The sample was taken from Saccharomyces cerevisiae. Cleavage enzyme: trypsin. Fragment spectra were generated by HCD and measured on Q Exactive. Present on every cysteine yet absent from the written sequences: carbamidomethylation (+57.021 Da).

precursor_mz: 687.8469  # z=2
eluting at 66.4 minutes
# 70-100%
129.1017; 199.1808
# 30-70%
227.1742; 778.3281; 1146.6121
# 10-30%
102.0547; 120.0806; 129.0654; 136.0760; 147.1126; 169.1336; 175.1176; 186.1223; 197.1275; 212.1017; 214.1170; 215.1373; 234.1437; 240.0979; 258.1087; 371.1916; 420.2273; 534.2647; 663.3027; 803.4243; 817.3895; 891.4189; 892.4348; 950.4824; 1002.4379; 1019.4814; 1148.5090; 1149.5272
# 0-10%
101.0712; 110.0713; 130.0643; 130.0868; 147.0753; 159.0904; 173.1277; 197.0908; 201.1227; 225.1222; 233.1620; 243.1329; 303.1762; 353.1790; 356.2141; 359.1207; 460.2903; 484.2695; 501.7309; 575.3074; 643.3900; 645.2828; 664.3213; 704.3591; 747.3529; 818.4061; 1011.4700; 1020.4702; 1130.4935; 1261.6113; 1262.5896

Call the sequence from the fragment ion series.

A precursor at m/z 687.8469 with charge 2+ means a neutral mass of 1373.679 Da.

y ladder from the C-terminus, baseline water + proton = 19.018:
y1 147.1126: +128.0948 = K
y2 234.1437: +87.0311 = S
y3 420.2273: +186.0836 = W
y4 534.2647: +114.0374 = N
y5 663.3027: +129.0380 = E
y6 778.3281: +115.0254 = D
y7 891.4189: +113.0908 = L/I
y8 1019.4814: +128.0625 = Q
y9 1148.5090: +129.0276 = E
y10 1261.6113: +113.1023 = L/I
MH+ - last y ion: 113.08 = L/I

Reading from the N-terminal end, the b series starts at a proton (1.007):
b2 227.1742: +226.1669 = maybe L/I + L/I
b3 356.2141: +129.0399 = E
b4 484.2695: +128.0554 = Q

ILEQIDENWSK matches; calculated mass 1373.683 Da. Note that the steps do not separate L from I.

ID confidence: confident, 99%
Annotation: {"y1 +K": 147.11, "y2 +S": 234.14, "y3 +W": 420.23, "y4 +N": 534.26, "y5 +E": 663.30, "y6 +D": 778.33, "y7 +I": 891.42, "y8 +Q": 1019.48, "y9 +E": 1148.51, "y10 +L": 1261.61, "b2 +IL": 227.17, "b3 +E": 356.21, "b4 +Q": 484.27, "y1-H2O": 129.10, "y1-NH3": 130.09, "y8-NH3": 1002.44, "y8-NH3^2": 501.73, "y9-H2O": 1130.49, "a2": 199.18, "internal LE-CO": 215.14, "internal LE-H2O": 225.12, "internal EQ-H2O": 240.10, "internal LE": 243.13, "internal EQ": 258.11, "internal LEQ-H2O": 353.18, "internal DEN": 359.12, "internal LEQ": 371.19, "imm. Q": 101.07, "imm. E": 102.05, "imm. W": 159.09}